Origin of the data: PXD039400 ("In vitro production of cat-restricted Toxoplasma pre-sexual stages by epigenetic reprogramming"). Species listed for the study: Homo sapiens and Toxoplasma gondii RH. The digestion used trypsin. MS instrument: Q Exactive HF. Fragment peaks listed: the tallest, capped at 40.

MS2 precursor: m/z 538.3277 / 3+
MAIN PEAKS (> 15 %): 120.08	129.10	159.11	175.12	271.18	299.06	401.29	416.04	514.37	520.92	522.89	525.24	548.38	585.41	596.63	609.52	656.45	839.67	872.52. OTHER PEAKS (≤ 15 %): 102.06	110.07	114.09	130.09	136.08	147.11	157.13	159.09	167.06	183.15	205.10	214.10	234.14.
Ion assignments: 159.11 a(2) | 175.12 y(1) | 271.18 y(2)-NH3 | 401.29 y(3) | 514.37 y(4) | 585.41 y(5) | 656.45 y(6) | 872.52 y(8)
Possible sequences: {"SVLALTGVTDAALLLR": "highly likely"}
Mods: none; Monoisotopic mass: 1611.9560 Da; Precursor error: +3.3 ppm; Bonds covered: 6 of 15; Neutral mass: 1611.961 Da; Stretches of unproven order: S1-V8, T9-D10